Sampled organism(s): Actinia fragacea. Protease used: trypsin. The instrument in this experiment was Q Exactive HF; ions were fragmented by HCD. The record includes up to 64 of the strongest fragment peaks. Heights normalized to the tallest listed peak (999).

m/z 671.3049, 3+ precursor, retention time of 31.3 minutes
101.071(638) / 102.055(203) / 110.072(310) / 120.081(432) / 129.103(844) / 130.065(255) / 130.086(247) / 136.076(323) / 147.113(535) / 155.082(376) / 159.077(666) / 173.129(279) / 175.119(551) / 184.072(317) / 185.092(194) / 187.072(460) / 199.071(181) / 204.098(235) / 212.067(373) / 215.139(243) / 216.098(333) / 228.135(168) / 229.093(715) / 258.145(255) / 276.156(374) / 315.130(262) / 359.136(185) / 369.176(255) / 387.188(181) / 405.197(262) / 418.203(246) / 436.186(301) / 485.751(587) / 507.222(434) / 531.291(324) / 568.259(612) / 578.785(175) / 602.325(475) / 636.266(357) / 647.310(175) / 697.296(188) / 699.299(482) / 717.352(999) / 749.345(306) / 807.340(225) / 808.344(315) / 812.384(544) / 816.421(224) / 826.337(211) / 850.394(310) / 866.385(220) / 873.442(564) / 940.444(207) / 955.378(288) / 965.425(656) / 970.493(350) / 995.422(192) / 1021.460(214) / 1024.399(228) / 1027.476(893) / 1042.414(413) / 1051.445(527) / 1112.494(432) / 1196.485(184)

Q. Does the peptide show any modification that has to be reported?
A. Nope.

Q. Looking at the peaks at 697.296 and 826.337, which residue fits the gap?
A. The match is glutamate (E): gap 129.041, residue mass 129.043.

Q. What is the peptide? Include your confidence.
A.
* VAEHMEEESPGVDAIQDR | 0.99

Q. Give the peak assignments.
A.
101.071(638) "imm Q" / 102.055(203) "imm E" / 110.072(310) "imm H" / 120.081(432) "?" / 129.103(844) "?" / 130.065(255) "?" / 130.086(247) "?" / 136.076(323) "?" / 147.113(535) "?" / 155.082(376) "?" / 159.077(666) "?" / 173.129(279) "?" / 175.119(551) "y1" / 184.072(317) "?" / 185.092(194) "?" / 187.072(460) "?" / 199.071(181) "?" / 204.098(235) "?" / 212.067(373) "?" / 215.139(243) "?" / 216.098(333) "?" / 228.135(168) "?" / 229.093(715) "?" / 258.145(255) "?" / 276.156(374) "?" / 315.130(262) "?" / 359.136(185) "?" / 369.176(255) "int. PGVD" / 387.188(181) "?" / 405.197(262) "?" / 418.203(246) "y3" / 436.186(301) "?" / 485.751(587) "y9++" / 507.222(434) "?" / 531.291(324) "y4" / 568.259(612) "b5" / 578.785(175) "?" / 602.325(475) "y5" / 636.266(357) "?" / 647.310(175) "?" / 697.296(188) "b6" / 699.299(482) "?" / 717.352(999) "y6" / 749.345(306) "?" / 807.340(225) "?" / 808.344(315) "?" / 812.384(544) "?" / 816.421(224) "y7" / 826.337(211) "b7" / 850.394(310) "?" / 866.385(220) "?" / 873.442(564) "y8" / 940.444(207) "?" / 955.378(288) "b8" / 965.425(656) "?" / 970.493(350) "y9" / 995.422(192) "?" / 1021.460(214) "?" / 1024.399(228) "b9-H2O" / 1027.476(893) "?" / 1042.414(413) "b9" / 1051.445(527) "?" / 1112.494(432) "?" / 1196.485(184) "b11"

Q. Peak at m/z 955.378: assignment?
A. The peak at m/z 955.378 is b8: the first 8 residues (VAEHMEEE), charge 1+.

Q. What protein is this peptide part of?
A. Dystrophin-like (LOC116295253, A0A6P8HTY3, Actinia tenebrosa), residues 675 to 692.